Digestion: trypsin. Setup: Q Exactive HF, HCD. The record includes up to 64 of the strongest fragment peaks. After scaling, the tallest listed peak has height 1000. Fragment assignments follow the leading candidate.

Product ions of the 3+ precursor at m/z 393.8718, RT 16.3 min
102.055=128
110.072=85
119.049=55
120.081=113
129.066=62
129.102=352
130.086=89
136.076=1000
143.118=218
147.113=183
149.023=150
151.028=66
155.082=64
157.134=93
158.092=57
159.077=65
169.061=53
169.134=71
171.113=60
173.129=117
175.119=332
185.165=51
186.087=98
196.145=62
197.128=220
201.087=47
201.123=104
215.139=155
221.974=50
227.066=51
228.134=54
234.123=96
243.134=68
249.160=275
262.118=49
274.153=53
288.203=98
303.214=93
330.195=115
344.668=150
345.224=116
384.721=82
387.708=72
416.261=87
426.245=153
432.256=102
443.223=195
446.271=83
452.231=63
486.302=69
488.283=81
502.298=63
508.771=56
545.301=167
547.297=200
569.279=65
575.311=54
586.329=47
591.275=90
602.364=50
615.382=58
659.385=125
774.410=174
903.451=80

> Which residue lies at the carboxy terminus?
It is lysine (K).

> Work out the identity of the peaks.
147.11  y1 +K
303.21  y2 +R
432.26  y3 +E
602.36  y5 +GL
659.39  y6 +G
330.20  y6++
774.41  y7 +D
387.71  y7++
903.45  y8 +E
452.23  y8++
508.77  y9++ +L
129.10  y1-H2O
130.09  y1-NH3
443.22  y8-H2O++
249.16  a2
228.13  int GGL
102.06  imm. E
136.08  imm. Y

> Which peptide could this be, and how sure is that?
YLEDGGLERK (confidence 99%)

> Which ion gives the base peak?
The ion observed at m/z 136.076 is imm. Y. It represents the immonium ion of tyrosine.

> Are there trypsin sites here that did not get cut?
Missed cleavages: 1; C-terminal to R9.

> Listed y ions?
y1, y2, y3, y5, y6, y7, y8 and y9.